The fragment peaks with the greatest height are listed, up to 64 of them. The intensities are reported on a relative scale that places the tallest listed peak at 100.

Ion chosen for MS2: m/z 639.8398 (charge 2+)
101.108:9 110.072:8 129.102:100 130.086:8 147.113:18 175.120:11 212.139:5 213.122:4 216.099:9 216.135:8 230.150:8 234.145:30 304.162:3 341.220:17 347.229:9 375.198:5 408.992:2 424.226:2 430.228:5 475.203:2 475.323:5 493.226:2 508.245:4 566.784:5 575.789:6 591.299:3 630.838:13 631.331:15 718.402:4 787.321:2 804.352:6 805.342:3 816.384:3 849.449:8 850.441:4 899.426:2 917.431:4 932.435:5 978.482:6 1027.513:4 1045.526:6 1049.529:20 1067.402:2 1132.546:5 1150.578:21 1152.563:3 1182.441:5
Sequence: KTAEMNEKLSK
Probability correct: 99%
PTMs: none | Cleavages seen: 9 of 10 | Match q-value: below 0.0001 | Measured neutral mass: 1277.665 Da
Interpreted peaks:
101.108 a1
129.102 y1-H2O
130.086 y1-NH3
147.113 y1
212.139 b2-H2O
213.122 b2-NH3
216.135 y2-H2O
230.150 b2
234.145 y2
347.229 y3
430.228 b4
475.323 y4
566.784 b10++
575.789 y10++
630.838 p-H2O++
631.331 p-NH3++
718.402 y6
787.321 b7-NH3
804.352 b7
849.449 y7
932.435 b8
978.482 y8
1027.513 b9-H2O
1045.526 b9
1049.529 y9
1132.546 b10
1150.578 y10

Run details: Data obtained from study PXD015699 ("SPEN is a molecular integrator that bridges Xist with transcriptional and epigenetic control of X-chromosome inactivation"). The analysed material came from Mus musculus. Proteolysis: trypsin. The instrument in this experiment was Q Exactive HF-X; ions were fragmented by HCD.